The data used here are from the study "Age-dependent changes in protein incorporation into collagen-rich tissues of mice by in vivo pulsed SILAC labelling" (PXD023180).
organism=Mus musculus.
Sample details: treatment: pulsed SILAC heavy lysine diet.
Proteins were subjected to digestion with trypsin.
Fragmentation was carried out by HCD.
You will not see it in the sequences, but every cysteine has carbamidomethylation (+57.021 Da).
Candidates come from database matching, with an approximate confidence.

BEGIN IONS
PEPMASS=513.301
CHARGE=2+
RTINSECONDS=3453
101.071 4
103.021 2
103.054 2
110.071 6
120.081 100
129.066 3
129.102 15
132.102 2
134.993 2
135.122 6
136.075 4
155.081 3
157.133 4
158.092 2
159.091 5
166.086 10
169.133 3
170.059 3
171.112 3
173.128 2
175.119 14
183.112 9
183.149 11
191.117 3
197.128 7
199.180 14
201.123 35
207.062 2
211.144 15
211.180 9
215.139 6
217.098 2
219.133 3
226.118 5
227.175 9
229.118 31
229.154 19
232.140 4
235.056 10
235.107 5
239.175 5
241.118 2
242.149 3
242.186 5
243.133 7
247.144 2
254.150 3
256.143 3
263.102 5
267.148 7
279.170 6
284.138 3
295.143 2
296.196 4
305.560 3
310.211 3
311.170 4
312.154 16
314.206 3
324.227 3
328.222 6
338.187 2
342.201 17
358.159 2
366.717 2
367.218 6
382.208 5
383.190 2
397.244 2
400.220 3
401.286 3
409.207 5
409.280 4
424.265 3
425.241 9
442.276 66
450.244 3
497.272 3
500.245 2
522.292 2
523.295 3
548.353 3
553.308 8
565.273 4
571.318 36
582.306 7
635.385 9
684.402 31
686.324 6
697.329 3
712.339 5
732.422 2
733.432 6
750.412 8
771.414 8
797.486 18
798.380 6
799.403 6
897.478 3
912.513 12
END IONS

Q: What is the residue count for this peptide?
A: 9 amino acid residues.

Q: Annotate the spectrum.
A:
mz,ion
175.119,y1
232.140,y2
442.276,y4
571.318,y5
684.402,y6
797.486,y7
912.513,y8
229.118,b2
342.201,b3
158.092,y1-17
424.265,y4-18
553.308,y5-18
201.123,a2
314.206,a3

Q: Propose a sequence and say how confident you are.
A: LDLLEPLGR - 0.99

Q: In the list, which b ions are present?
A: b2 and b3.

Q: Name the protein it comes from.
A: Spectrin beta chain, erythrocytic (Sptb, P15508), residues 1453 to 1461.

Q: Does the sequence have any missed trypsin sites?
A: None present.